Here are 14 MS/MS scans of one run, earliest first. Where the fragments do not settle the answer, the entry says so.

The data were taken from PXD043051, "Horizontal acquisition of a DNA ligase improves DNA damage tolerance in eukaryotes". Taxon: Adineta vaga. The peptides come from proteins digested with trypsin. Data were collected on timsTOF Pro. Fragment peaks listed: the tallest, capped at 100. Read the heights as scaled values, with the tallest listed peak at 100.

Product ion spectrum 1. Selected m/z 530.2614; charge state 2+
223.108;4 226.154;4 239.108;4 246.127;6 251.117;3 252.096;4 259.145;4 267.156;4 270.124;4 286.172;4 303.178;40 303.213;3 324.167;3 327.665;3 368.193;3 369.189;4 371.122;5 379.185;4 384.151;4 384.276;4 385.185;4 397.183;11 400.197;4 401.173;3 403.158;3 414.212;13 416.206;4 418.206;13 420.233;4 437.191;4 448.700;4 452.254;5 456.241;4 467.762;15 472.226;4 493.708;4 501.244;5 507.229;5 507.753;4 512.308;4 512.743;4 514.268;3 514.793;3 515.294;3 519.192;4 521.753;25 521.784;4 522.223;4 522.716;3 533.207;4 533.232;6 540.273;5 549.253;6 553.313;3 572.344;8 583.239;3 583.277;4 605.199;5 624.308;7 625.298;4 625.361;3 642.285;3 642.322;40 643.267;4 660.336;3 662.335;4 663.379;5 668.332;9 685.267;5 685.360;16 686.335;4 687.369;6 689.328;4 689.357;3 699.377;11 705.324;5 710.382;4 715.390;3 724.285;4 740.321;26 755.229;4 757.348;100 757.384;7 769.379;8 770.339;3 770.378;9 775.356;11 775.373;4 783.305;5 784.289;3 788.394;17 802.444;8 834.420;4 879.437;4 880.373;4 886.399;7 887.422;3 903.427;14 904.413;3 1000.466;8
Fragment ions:
mz,ion
303.178,y2
418.206,y3
533.232,y4
775.356,y6
903.427,y7
414.212,b3
642.322,b5
757.348,b6
379.185,b6^2+
400.197,y3-H2O
401.173,y3-NH3
886.399,y7-NH3
267.156,b2-H2O
397.183,b3-NH3
624.308,b5-H2O
625.298,b5-NH3
740.321,b6-NH3
521.753,p-NH3^2+
Shortlist:
* RQEIDDQR: 0.90
Bond coverage: 6 of 7 | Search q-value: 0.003 | Order not fixed by the main ion series: Q7-R8

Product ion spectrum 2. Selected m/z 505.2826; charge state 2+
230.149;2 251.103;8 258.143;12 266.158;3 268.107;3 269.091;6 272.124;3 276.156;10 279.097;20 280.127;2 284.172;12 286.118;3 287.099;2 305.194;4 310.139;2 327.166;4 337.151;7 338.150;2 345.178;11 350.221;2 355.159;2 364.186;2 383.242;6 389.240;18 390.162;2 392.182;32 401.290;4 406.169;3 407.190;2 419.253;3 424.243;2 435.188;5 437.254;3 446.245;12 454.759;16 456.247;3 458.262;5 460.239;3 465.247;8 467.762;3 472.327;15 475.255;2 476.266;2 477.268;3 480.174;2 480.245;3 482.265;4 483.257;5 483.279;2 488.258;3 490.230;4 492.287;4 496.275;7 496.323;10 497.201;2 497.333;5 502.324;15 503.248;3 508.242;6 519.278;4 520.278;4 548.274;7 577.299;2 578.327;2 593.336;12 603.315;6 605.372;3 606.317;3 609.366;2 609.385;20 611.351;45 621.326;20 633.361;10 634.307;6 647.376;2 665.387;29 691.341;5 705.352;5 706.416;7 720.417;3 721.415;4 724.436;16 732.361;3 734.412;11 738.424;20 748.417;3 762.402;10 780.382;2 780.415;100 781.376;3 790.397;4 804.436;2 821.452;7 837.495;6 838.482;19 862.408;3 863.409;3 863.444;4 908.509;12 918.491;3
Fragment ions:
mz,ion
276.156,y2
389.240,y3
502.324,y4
279.097,b2
407.190,b3
508.242,b4
621.326,b5
734.412,b6
863.444,b7
258.143,y2-H2O
390.162,b3-NH3
490.230,b4-H2O
603.315,b5-H2O
251.103,a2
480.245,a4
706.416,a6
496.275,p-H2O^2+
Shortlist:
* DYKTILEK: 0.70

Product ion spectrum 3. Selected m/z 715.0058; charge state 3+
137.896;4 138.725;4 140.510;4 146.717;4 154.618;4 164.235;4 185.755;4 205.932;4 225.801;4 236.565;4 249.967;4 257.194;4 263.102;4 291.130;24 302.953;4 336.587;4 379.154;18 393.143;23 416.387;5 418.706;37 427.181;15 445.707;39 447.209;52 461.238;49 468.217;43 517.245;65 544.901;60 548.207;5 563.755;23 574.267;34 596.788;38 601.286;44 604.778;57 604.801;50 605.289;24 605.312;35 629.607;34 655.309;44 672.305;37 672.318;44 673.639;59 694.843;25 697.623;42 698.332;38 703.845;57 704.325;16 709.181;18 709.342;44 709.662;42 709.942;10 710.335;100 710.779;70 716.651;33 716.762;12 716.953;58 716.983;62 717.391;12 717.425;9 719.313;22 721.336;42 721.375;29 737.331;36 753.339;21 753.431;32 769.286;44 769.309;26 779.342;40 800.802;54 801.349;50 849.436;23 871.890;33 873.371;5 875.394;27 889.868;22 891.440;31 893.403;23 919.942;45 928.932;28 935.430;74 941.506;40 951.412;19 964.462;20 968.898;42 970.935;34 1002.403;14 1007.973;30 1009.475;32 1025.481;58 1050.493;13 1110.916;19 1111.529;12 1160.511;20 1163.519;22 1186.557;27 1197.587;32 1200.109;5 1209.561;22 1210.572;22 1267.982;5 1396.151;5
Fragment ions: no assignments
Shortlist: no peptide assigned

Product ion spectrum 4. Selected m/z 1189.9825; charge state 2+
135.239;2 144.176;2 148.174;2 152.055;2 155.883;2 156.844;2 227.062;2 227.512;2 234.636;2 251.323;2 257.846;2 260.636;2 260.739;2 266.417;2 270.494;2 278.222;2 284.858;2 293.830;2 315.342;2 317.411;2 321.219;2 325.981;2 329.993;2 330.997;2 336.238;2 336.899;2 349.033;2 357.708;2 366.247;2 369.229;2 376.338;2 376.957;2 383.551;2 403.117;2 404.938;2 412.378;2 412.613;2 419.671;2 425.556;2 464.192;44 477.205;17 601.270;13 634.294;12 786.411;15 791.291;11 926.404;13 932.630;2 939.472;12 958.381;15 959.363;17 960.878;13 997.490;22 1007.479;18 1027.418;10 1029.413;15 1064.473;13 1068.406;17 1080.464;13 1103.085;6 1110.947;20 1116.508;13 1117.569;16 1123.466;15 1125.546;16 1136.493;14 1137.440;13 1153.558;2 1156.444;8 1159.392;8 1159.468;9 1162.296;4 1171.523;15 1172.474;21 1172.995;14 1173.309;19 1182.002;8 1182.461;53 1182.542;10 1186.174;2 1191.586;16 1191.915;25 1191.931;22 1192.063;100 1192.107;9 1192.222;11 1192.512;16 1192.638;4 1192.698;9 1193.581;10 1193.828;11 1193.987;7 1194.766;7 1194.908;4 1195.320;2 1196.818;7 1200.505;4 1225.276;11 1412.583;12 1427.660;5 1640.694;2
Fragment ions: no assignments
Shortlist: unassigned

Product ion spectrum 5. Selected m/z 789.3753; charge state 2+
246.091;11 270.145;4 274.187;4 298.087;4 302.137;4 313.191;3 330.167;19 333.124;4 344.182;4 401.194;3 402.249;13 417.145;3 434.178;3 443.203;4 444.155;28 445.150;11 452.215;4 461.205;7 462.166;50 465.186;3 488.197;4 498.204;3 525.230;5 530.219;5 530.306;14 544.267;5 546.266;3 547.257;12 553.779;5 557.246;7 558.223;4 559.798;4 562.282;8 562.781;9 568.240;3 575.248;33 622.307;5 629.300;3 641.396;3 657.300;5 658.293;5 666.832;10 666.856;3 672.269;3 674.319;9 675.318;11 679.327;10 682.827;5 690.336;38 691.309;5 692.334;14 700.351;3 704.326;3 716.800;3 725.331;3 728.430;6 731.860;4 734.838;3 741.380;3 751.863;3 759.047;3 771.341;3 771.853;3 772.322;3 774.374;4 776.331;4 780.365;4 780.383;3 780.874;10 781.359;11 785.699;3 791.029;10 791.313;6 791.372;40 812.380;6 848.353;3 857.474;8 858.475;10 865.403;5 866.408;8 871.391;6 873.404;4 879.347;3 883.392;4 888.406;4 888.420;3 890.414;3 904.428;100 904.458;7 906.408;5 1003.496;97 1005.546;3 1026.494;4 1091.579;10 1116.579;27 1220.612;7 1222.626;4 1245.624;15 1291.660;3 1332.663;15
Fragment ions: no assignments
Shortlist: unknown

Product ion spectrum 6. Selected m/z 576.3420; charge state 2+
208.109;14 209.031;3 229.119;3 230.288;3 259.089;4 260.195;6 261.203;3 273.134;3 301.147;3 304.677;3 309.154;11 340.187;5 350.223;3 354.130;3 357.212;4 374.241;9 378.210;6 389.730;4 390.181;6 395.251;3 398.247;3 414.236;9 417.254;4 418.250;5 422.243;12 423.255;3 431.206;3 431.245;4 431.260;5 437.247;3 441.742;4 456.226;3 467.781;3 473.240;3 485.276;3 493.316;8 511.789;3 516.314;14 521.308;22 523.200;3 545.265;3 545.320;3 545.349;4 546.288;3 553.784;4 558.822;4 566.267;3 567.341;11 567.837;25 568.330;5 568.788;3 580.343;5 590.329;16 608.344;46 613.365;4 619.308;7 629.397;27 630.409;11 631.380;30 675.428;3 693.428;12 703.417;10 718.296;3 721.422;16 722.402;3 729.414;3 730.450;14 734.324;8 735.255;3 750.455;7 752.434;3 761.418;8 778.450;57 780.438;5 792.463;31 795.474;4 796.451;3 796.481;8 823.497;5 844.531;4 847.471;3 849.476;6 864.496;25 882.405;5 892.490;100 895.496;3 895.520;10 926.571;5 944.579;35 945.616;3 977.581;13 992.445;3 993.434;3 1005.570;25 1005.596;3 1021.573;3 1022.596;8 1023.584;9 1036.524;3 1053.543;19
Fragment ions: no assignments
Shortlist: none found

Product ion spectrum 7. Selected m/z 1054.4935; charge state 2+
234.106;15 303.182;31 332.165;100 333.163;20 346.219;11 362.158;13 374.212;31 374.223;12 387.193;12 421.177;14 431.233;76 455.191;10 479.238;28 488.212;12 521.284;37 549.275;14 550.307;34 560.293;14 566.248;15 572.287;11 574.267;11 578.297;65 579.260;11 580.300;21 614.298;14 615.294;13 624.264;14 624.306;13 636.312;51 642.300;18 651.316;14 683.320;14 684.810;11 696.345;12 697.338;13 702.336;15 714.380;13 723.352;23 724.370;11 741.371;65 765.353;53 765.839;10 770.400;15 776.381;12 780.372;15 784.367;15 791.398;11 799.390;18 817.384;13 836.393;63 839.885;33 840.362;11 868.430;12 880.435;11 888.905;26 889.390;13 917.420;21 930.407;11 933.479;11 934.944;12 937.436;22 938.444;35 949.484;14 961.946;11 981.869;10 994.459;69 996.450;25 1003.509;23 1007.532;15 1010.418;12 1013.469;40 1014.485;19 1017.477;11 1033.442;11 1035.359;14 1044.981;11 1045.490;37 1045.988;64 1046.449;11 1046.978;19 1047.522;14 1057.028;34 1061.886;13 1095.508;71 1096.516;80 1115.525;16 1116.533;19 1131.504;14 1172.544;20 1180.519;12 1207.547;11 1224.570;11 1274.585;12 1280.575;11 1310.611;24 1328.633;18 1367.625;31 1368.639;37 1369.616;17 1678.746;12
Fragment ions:
mz,ion
303.182,y2
374.212,y3
521.284,y4
636.312,y5
765.353,y6
836.393,y7
937.436,y8
994.459,y9
1095.508,y10
1310.611,y12
1367.625,y13
765.839,y14^2+
888.905,y16^2+
938.444,y17^2+
332.165,b3
431.233,b4
578.297,b5
741.371,b6
1013.469,b9
560.293,b5-H2O
723.352,b6-H2O
780.372,b7-H2O
996.450,b9-NH3
1096.516,b10-H2O
550.307,a5
1045.490,p-H2O^2+
1045.988,p-NH3^2+
455.191,internal-FYGS
1368.639,y13 iso1
Shortlist:
* TMVVFYGSQTGTAEDFAQR: 0.99
Bond coverage: 15 of 18 | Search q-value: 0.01 | Order not fixed by the main ion series: T1-M2, S8-Q9, Q18-R19

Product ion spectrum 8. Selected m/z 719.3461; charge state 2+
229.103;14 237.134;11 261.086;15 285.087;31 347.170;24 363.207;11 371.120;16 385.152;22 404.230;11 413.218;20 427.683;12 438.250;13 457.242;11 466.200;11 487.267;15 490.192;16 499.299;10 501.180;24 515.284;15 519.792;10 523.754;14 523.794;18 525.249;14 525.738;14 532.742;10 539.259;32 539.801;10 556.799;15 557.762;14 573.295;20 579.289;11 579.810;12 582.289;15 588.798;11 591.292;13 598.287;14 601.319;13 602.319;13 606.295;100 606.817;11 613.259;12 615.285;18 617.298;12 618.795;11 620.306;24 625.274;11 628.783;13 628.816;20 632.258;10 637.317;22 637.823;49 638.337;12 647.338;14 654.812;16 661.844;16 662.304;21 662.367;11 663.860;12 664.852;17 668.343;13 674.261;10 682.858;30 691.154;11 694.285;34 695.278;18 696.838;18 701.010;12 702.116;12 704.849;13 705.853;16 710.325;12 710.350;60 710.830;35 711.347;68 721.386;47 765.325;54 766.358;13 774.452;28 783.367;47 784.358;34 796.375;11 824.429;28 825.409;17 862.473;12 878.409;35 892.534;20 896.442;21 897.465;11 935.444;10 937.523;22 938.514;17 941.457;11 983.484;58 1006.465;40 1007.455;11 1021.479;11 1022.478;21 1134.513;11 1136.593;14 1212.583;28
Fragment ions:
mz,ion
765.325,y7
878.409,y8
1006.465,y10
539.259,y11^2+
617.298,y13^2+
1134.513,b13
710.350,p-H2O^2+
710.830,p-NH3^2+
Shortlist:
* FGVGAGALGMDTGER: 0.80

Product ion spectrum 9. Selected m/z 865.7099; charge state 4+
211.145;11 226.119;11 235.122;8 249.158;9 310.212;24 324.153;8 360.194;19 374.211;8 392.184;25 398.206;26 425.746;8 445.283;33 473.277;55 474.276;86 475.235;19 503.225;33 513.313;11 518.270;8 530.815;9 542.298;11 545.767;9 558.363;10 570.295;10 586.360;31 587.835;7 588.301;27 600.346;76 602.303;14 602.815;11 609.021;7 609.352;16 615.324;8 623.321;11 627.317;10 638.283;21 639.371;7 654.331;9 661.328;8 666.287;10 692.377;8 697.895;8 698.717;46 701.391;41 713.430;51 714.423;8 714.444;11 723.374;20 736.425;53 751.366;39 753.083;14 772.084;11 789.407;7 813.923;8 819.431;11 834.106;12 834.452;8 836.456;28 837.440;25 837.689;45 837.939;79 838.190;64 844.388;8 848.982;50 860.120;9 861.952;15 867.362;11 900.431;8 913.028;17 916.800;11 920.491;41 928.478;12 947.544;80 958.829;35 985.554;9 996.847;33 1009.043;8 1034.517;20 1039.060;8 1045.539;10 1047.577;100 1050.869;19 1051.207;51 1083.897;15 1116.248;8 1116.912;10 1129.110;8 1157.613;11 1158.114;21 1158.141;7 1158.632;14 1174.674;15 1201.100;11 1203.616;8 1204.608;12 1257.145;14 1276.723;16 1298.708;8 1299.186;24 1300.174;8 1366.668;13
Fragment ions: no assignments
Shortlist: unidentified

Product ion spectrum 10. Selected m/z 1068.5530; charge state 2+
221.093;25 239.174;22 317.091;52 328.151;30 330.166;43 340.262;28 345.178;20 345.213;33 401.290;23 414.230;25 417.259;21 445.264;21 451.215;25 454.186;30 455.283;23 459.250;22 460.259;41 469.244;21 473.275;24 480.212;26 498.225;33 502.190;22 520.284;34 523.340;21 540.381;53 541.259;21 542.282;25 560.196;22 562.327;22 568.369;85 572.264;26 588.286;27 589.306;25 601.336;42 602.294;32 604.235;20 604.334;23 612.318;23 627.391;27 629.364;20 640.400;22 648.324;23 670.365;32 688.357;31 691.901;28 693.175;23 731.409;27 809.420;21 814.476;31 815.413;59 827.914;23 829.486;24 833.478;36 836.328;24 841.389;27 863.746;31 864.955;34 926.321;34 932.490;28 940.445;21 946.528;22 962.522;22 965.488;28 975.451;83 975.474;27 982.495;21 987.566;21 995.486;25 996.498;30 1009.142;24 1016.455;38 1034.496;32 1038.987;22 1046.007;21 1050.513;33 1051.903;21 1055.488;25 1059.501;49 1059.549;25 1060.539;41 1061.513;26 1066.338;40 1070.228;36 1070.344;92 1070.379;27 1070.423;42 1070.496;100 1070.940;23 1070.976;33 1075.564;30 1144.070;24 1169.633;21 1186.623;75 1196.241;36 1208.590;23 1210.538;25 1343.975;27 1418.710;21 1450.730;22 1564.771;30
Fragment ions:
mz,ion
345.213,y3
459.250,y4
629.364,y6
815.413,y8
975.451,y9
588.286,y11^2+
340.262,b3
568.369,b5
1564.771,b14
814.476,b7-H2O
1418.710,b12-H2O
1059.549,p-H2O^2+
Shortlist:
* LLLEVTYESIC[Carbamidomethyl]DAGINPTK: 0.55

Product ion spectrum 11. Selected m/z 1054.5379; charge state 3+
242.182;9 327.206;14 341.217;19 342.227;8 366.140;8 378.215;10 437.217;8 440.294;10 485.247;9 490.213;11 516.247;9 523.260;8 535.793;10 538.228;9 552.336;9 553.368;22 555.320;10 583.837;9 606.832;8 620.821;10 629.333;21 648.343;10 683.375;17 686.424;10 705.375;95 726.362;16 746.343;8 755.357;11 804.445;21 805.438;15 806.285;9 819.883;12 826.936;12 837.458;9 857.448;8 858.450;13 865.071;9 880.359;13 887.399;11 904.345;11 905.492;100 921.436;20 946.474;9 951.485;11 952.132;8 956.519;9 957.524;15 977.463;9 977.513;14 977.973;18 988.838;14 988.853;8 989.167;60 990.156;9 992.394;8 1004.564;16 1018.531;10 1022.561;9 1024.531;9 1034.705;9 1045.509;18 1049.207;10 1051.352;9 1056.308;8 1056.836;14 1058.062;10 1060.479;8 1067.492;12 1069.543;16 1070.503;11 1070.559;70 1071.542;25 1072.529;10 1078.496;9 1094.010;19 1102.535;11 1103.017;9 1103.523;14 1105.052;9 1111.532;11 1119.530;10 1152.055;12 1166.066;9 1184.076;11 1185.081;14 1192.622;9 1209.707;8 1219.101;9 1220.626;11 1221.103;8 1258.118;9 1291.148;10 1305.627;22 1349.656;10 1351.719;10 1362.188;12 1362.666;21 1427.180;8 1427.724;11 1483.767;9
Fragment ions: no assignments
Shortlist: unidentified

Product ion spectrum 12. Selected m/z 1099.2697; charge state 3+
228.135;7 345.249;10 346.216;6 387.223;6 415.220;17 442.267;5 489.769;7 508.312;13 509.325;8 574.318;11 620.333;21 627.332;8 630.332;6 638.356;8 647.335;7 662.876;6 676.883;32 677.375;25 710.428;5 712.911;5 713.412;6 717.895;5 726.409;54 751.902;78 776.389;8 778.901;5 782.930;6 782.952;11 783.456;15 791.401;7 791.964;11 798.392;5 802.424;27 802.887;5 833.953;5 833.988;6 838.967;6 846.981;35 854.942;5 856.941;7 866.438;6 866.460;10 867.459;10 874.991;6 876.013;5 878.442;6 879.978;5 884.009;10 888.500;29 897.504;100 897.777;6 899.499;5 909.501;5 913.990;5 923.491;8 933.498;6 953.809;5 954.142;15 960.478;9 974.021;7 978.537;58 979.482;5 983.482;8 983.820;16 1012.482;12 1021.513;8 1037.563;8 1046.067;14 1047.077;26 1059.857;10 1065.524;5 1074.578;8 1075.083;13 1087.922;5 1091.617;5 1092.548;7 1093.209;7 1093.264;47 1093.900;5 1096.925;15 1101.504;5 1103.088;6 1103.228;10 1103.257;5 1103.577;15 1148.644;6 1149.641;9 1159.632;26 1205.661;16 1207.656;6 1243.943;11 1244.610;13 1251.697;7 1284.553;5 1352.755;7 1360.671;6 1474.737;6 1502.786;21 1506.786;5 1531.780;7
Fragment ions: no assignments
Shortlist: no confident match

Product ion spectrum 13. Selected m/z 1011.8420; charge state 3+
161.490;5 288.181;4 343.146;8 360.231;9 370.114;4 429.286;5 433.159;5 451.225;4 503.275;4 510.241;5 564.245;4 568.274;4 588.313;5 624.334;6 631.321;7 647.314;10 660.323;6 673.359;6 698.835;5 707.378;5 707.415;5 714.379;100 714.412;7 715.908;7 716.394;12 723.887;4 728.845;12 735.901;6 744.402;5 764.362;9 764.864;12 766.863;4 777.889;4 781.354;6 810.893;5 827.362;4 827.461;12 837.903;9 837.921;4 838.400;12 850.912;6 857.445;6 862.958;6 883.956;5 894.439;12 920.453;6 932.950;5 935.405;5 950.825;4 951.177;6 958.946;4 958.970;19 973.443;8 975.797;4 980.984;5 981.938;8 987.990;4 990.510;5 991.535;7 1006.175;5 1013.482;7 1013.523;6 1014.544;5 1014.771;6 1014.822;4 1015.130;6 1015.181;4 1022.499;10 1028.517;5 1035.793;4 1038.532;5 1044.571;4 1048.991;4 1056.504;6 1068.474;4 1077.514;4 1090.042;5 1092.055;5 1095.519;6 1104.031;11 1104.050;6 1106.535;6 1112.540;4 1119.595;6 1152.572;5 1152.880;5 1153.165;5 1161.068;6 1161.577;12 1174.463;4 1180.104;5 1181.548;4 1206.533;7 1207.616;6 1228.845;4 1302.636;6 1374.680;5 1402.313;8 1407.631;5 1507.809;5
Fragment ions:
mz,ion
714.379,y6
827.461,y7
647.314,b12^2+
728.845,b13^2+
764.362,b14^2+
837.903,b15^2+
894.439,b16^2+
1022.499,b18^2+
1104.031,b19^2+
1095.519,b19-NH3^2+
568.274,internal-PNLDQ
764.864,b14^2+ iso1
838.400,b15^2+ iso1
Shortlist:
* FNEPNHAEAAVLYAFLQQYIPNLDQK: 0.85
Bond coverage: 8 of 25 | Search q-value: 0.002 | Order not fixed by the main ion series: F1-L12, P21-K26

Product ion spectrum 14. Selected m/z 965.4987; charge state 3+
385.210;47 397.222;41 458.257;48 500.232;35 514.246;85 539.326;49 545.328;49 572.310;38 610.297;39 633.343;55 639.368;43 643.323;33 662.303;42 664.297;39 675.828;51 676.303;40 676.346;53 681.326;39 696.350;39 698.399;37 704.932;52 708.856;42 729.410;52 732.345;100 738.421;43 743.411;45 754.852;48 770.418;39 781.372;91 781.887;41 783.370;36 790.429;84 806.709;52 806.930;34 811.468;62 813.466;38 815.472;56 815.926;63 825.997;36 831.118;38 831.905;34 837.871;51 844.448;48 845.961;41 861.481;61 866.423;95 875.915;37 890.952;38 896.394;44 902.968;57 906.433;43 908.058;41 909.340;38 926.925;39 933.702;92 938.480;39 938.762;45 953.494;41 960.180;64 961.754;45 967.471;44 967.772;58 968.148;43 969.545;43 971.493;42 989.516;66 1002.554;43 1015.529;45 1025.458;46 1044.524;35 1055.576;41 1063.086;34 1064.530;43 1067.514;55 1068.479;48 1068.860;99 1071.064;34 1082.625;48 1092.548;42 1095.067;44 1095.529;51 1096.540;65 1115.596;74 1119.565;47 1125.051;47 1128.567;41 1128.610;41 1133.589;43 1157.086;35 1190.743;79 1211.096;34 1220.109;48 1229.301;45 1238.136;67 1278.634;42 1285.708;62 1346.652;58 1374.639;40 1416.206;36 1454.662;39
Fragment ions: no assignments
Shortlist: no reliable match